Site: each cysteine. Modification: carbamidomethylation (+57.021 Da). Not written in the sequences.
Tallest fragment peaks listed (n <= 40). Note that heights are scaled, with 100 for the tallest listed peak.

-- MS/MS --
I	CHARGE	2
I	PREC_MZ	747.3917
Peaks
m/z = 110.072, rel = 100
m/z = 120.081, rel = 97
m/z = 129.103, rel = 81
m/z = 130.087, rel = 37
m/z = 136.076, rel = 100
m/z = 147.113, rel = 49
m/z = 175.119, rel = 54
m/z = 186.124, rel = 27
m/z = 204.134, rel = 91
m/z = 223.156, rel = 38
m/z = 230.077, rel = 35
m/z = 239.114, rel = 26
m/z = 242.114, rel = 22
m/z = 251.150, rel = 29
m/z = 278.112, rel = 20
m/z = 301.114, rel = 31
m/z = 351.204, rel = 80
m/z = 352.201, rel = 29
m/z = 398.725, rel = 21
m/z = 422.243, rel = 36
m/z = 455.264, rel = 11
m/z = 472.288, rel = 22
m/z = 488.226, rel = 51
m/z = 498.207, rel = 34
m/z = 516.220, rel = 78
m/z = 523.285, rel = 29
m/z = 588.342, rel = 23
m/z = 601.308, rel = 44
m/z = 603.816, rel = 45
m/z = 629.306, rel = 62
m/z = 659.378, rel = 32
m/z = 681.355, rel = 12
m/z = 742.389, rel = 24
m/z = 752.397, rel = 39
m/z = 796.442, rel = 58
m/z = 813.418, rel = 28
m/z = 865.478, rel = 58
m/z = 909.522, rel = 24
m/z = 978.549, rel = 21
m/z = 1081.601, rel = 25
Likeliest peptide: GGYTHILASATAFGK
Confidence: 0.99
Calculated mass: 1492.7674 Da | Precursor error: +0.9 ppm | Explained intensity: 77% | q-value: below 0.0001 | Precursor neutral mass: 1492.769 Da
Ion assignments:
ion	m/z
imm(H)	110.07
imm(Y)	136.08
imm(F)	120.08
y2	204.13
y1-H2O	129.10
y3	351.20
b5	516.22
b6	629.31
y9	865.48
a5	488.23
y1	147.11
a6	601.31
y8	752.40
int(HI-CO)	223.16
y1-NH3	130.09
y4	422.24
b5-H2O	498.21
int(HI)	251.15
int(THI)	352.20
y5	523.29
b8	813.42
y2-H2O	186.12
int(TH)	239.11
b7	742.39
y10	978.55
b3	278.11
y7	681.36

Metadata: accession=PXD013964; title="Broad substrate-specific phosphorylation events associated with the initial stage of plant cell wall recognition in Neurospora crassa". The specimen is from Neurospora crassa. Recorded for this sample: strain: FGSC 2489; genotype: wild type; medium: Vogel's salts, pre-grown on 2% sucrose; treatment: D-galacturonic acid + L-rhamnose; dose: 1 mM each; time: 2 minute. Enzyme: trypsin. Source instrument: Q Exactive.